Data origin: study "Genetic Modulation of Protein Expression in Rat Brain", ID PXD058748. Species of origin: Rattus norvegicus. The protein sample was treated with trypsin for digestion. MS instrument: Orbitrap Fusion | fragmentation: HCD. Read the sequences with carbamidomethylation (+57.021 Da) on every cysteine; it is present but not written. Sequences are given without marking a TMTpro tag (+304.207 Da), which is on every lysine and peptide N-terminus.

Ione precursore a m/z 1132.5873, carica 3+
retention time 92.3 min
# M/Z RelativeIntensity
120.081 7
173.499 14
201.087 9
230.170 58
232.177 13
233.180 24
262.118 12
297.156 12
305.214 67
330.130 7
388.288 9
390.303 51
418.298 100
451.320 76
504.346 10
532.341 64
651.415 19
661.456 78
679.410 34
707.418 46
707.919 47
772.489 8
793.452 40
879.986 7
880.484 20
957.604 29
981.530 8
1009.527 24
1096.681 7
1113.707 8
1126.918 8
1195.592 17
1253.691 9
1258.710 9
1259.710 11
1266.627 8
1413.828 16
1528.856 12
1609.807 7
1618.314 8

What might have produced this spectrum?
LNFNSEGEAEELMVDNWRPAQPLK
Certainty: very high, 99%
Competing matches: none

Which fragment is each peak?
y(1) = 451.320, y(3) = 661.456, y(6) = 957.604, y(7) = 1113.707, y(9) = 1413.828, y(9)²⁺ = 707.418, y(10) = 1528.856, y(12)²⁺ = 879.986, b(1) = 418.298, b(2) = 532.341, b(3) = 679.410, b(4) = 793.452, b(5) = 880.484, b(6) = 1009.527, b(8) = 1195.592, b(9) = 1266.627, y(4)-NH3 = 772.489, y(7)-NH3 = 1096.681, a(1) = 390.303, a(2) = 504.346, a(3) = 651.415, a(6) = 981.530, precursor-NH3³⁺ = 1126.918, EA internal = 201.087, NF internal = 262.118, PAQ internal = 297.156, EAE internal = 330.130, immonium F = 120.081, intact tag = 305.214, y(9)²⁺ M+1 = 707.919

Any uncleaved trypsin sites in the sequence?
Zero missed sites.

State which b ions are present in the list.
b1, b2, b3, b4, b5, b6, b8 and b9.

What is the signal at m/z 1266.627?
Ion b(9) is the peak at m/z 1266.627: the first 9 residues (LNFNSEGEA), charge 1+.

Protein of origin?
Carbonic anhydrase 2 (Ca2, P27139), residues 228 to 251.